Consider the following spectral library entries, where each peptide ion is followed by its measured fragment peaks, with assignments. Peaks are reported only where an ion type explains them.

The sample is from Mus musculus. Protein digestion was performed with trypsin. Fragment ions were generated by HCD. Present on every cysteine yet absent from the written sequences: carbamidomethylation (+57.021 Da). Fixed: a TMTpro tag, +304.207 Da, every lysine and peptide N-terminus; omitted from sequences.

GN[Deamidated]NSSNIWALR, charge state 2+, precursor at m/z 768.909
158.093  11 [y(1)-NH3],
159.092  41 [immonium W],
175.119  60 [y(1)],
271.177  14 [y(2)-NH3],
288.203  8 [y(2)],
305.214  5 [cleaved tag],
342.214  10 [y(3)-NH3],
359.240  10 [y(3)],
362.236  7 [b(1)],
477.264  34 [b(2)],
528.293  9 [y(4)-NH3],
545.320  15 [y(4)],
591.307  16 [b(3)],
658.404  9 [y(5)],
678.339  8 [b(4)],
755.420  8 [y(6)-NH3],
759.904  24 [p-H2O++],
760.396  24 [p-NH3++],
765.370  8 [b(5)],
772.446  8 [y(6)],
851.419  5 [a(6)],
859.480  11 [y(7)],
879.414  56 [b(6)],
946.511  32 [y(8)],
964.502  13 [a(7)],
992.498  56 [b(7)],
1043.529  8 [y(9)-NH3],
1060.554  100 [y(9)],
1150.587  5 [a(8)],
1158.554  5 [y(10)-NH3],
1175.582  11 [y(10)],
1178.577  14 [b(8)],
1232.598  15 [b(9)-NH3],
1249.614  21 [b(9)]
Chance of being right: 99%

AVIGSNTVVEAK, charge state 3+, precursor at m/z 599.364
171.149  5 [internal VV-CO],
173.129  3 [internal TV-CO],
198.088  16 [internal NT-H2O],
199.144  3 [internal VV],
201.124  12 [internal TV],
202.083  3 [internal SN],
216.098  6 [internal NT],
226.164  3 [y(1)++],
229.119  14 [internal VE],
241.094  4 [internal GSN-H2O],
259.104  3 [internal GSN],
305.215  6 [cleaved tag],
317.199  2 [y(3)-H2O++],
360.152  2 [internal GSNT],
366.733  3 [y(4)-H2O++],
376.253  12 [b(1)],
447.326  3 [a(2)],
451.321  60 [y(1)],
475.321  43 [b(2)],
522.358  77 [y(2)],
523.814  2 [y(7)-H2O++],
588.405  42 [b(3)],
633.390  12 [y(3)-H2O],
645.427  29 [b(4)],
651.401  79 [y(3)],
704.464  3 [a(5)],
714.448  11 [b(5)-H2O],
732.459  33 [b(5)],
750.469  100 [y(4)],
828.491  2 [b(6)-H2O],
846.502  22 [b(6)],
849.539  9 [y(5)],
919.556  3 [a(7)],
929.540  38 [b(7)-H2O],
947.550  25 [b(7)],
1028.608  5 [b(8)-H2O],
1046.618  12 [b(8)]
Chance of being right: 99%

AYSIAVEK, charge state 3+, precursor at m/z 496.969
136.076  3 [immonium Y],
143.118  16 [internal AV-CO],
171.113  6 [internal AV],
201.124  8 [internal SI],
226.163  2 [y(1)++],
229.118  5 [internal VE],
281.680  11 [y(2)-H2O++],
305.214  8 [cleaved tag],
376.252  10 [b(1)],
451.320  71 [y(1)],
539.315  14 [b(2)],
562.353  17 [y(2)-H2O],
580.363  100 [y(2)],
598.352  3 [a(3)],
608.337  43 [b(3)-H2O],
626.347  83 [b(3)],
679.431  34 [y(3)],
711.436  6 [a(4)],
721.421  12 [b(4)-H2O],
739.431  50 [b(4)],
750.469  17 [y(4)],
782.473  3 [a(5)],
810.468  69 [b(5)],
909.536  4 [b(6)]
Chance of being right: 99%

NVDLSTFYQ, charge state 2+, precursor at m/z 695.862
120.081  81 [immonium F],
136.076  60 [immonium Y],
147.077  78 [y(1)],
183.113  2 [internal LS-H2O],
201.124  1 [internal LS],
221.129  5 [internal TF-CO],
249.124  3 [internal TF],
292.130  2 [y(2)-H2O],
293.114  9 [y(2)-NH3],
305.215  1 [cleaved tag],
310.140  51 [y(2)],
419.258  15 [b(1)],
457.209  2 [y(3)],
490.332  3 [a(2)],
518.327  17 [b(2)],
633.353  100 [b(3)],
718.443  4 [a(4)],
746.438  44 [b(4)],
805.476  3 [a(5)],
815.460  23 [b(5)-H2O],
833.470  32 [b(5)],
906.523  6 [a(6)],
916.507  82 [b(6)-H2O],
934.518  45 [b(6)],
1053.592  17 [a(7)],
1063.576  31 [b(7)-H2O],
1081.587  32 [b(7)],
1216.655  5 [a(8)],
1226.642  1 [b(8)-H2O],
1244.652  10 [b(8)]
Chance of being right: 99%